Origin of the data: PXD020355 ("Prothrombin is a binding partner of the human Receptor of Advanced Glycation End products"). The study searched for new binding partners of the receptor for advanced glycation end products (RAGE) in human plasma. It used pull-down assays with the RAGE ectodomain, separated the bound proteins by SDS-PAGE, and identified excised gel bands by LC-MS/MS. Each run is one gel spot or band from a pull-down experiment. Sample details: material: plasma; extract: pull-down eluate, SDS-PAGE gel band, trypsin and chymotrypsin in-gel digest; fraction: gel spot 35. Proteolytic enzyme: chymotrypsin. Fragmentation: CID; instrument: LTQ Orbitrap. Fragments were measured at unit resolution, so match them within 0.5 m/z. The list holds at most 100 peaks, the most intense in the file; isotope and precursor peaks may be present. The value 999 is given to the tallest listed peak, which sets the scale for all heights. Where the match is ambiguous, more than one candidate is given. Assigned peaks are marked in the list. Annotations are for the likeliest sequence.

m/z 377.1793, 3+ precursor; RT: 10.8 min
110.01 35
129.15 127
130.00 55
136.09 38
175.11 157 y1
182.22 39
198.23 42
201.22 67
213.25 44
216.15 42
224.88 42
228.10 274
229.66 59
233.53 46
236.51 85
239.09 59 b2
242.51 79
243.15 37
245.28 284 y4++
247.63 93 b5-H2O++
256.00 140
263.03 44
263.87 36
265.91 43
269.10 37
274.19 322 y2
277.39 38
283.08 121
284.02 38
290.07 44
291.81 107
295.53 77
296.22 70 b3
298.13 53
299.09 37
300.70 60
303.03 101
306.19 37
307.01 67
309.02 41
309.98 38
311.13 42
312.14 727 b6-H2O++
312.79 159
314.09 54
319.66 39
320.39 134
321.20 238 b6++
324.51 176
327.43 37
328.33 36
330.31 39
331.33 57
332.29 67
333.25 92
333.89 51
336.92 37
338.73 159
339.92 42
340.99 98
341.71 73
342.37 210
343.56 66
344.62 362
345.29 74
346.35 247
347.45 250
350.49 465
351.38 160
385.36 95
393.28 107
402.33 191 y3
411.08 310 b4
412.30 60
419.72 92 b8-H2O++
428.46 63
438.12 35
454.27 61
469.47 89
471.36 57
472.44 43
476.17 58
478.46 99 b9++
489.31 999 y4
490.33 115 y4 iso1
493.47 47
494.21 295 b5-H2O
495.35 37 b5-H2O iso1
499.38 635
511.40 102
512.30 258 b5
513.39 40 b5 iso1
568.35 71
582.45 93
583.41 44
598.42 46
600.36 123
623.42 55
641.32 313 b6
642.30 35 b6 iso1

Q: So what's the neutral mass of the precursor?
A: 1128.516 Da, from (m/z − 1.00728) × 3.

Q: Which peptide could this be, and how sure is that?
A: {"HTGDTESQVR": "confident, 99%"}

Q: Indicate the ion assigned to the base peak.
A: The peak at m/z 489.31 is y4: the last 4 residues (SQVR), charge 1+.

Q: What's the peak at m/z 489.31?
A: The ion y4 gives the peak at m/z 489.31; it corresponds to the last 4 residues (SQVR), charge 1+.

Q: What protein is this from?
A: Cartilage oligomeric matrix protein (COMP, P49747), residues 656 to 665.

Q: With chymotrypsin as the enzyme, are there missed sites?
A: No, none.